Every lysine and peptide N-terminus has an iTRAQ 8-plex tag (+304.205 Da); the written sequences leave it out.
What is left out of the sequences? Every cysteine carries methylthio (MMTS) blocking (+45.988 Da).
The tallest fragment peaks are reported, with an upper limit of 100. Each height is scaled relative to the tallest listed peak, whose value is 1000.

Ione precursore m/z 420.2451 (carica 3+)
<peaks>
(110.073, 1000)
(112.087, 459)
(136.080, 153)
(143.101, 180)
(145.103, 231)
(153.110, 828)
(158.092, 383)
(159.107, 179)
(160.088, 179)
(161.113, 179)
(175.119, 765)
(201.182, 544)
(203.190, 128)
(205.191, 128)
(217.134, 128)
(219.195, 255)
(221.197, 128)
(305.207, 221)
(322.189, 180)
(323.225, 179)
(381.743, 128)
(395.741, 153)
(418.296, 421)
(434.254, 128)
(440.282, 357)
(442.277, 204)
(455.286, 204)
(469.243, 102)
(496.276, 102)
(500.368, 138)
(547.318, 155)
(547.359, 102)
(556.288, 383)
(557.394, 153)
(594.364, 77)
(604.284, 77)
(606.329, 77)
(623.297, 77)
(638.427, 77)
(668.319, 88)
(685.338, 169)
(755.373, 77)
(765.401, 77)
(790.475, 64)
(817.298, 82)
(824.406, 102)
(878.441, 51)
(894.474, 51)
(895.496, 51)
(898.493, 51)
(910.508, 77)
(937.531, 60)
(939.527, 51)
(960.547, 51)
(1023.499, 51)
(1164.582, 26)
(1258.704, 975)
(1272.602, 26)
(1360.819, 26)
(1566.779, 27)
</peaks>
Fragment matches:
ion	m/z
y1 +R	175.119
y2 +F	322.189
y4 +SF	556.288
y5 +E	685.338
b1 +I	418.296
b4 +RES	790.475
b4 2+	395.741
b5 +F	937.531
y1-NH3	158.092
y6-NH3	824.406
Imm-R-NH3	112.087
Peptide matches:
#1 IRESFFR (99%)
Modified residues: only the fixed ones; Formula: C51[13C]7H91N16[15N]O14; Monoisotopic mass: 1257.7137 Da; Mass error: -0.2 ppm; Intensity explained: 27%; Cleavages seen: 6 of 6; Source protein: Cytochrome b-c1 complex subunit 8 (UQCRQ, O14949); Protein positions: 42-48; Species: Homo sapiens; Neutral mass: 1257.713 Da

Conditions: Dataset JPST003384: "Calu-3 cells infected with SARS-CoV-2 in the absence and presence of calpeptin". Source organism: Homo sapiens. Conditions of this sample: strain: Calu-3; material: cells. The digestion used trypsin. Run on TripleTOF 5600.